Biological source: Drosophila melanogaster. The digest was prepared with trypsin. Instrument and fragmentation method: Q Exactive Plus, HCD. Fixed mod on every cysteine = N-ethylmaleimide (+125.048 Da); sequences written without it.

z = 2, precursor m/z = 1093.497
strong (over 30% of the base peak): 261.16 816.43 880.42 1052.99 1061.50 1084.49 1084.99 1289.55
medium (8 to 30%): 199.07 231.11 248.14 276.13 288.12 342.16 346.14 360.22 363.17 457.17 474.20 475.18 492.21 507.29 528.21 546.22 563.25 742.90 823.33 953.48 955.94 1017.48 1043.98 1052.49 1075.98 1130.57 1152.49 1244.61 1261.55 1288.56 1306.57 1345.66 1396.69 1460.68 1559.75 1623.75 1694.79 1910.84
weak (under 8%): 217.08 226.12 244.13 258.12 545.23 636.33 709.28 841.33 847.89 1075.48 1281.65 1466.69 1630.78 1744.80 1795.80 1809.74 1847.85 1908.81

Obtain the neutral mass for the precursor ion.
Taking the proton mass 1.00728 off the m/z and then multiplying by 2 gives 2184.979 Da.

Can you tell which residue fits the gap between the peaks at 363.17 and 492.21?
The two peaks differ by 129.04; this matches glutamate (E), residue mass 129.04.

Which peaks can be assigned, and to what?
- precursor-NH3^2+, 1084.99
- y7, 880.42
- y7-CH4SO, 816.43
- precursor-H2O^2+, 1084.49
- y2, 261.16
- precursor-CH4SO^2+, 1061.50
- b11-NH3, 1289.55
- b11, 1306.57
- b5-NH3, 546.22
- y8, 1017.48
- a2, 248.14
- b2, 276.13
- y12, 1460.68
- y3, 360.22
- b10-NH3, 1152.49
- y11, 1345.66
- b4-NH3, 475.18
- y13, 1623.75
- y4, 507.29
- internal SEA, 288.12
- internal SE-H2O, 199.07
- y14, 1694.79
- y16^2+, 955.94
- y16, 1910.84
- y12-CH4SO, 1396.69
- y8-CH4SO, 953.48
- b11-H2O, 1288.56
- y13-CH4SO, 1559.75
- y9, 1130.57
- b3-NH3, 346.14
- b3, 363.17
- b4-H2O, 474.20
- y10, 1244.61
- b7-H2O, 823.33
- b5, 563.25
- b4, 492.21
- internal SE, 217.08
- y2-NH3, 244.13
- b6-NH3, 709.28
- b5-H2O, 545.23
- b7, 841.33
- y5, 636.33
- y14^2+, 847.89
- b2-H2O, 258.12
- y14-CH4SO, 1630.78
- b16-NH3, 1908.81
- b15-NH3, 1809.74

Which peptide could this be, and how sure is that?
QFSEAYDTNLHPM[+15.9949]EFVNK (0.99)

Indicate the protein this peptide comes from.
ATP-citrate synthase (Q6AWP8), residues 957 to 974; it is shared, with other genes numbering 1.

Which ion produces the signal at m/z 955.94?
m/z 955.94 represents y16^2+, namely the last 16 residues (SEAYDTNLHPMEFVNK), charge 2+.

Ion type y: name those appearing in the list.
y2, y3, y4, y5, y7, y8, y9, y10, y11, y12, y13, y14 and y16.